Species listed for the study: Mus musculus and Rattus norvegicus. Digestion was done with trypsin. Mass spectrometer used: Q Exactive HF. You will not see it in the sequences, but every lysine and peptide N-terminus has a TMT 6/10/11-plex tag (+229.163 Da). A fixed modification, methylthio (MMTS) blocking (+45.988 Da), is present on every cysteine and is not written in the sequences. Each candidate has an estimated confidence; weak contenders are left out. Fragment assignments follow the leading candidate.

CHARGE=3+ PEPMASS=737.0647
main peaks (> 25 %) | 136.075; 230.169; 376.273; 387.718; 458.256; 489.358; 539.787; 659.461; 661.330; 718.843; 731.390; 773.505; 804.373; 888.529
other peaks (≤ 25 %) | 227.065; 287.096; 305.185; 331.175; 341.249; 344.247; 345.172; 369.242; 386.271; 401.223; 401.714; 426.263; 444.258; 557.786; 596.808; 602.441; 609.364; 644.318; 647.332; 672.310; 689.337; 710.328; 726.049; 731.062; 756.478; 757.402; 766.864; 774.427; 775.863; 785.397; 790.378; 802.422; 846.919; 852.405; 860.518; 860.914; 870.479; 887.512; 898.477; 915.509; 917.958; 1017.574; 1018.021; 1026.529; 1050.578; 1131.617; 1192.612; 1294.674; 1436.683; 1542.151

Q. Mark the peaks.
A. 376.273 y1 | 489.358 y2 | 602.441 y3 | 659.461 y4 | 773.505 y5 | 888.529 y6 | 1017.574 y7 | 1131.617 y8 | 1294.674 y9 | 386.271 b1 | 689.337 b4 | 345.172 b4²⁺ | 802.422 b5 | 401.714 b5²⁺ | 915.509 b6 | 458.256 b6²⁺ | 539.787 b7²⁺ | 1192.612 b8 | 596.808 b8²⁺ | 661.330 b9²⁺ | 1436.683 b10 | 718.843 b10²⁺ | 775.863 b11²⁺ | 804.373 b12²⁺ | 860.914 b13²⁺ | 756.478 y5-NH3 | 426.263 b2-NH3 | 672.310 b4-NH3 | 785.397 b5-NH3 | 898.477 b6-NH3 | 710.328 b10-NH3²⁺ | 766.864 b11-H2O²⁺ | 852.405 b13-NH3²⁺ | 774.427 a5 | 887.512 a6 | 731.062 precursor-H2O³⁺ | 731.390 precursor-NH3³⁺ | 287.096 internal DNG | 136.075 imm Y | 230.169 cleaved tag

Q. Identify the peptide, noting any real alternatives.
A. {"RGPCIIYNEDNGIIK": 0.99}

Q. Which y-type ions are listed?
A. y1, y2, y3, y4, y5, y6, y7, y8 and y9.

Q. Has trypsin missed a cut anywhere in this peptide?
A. missed=1; after R1.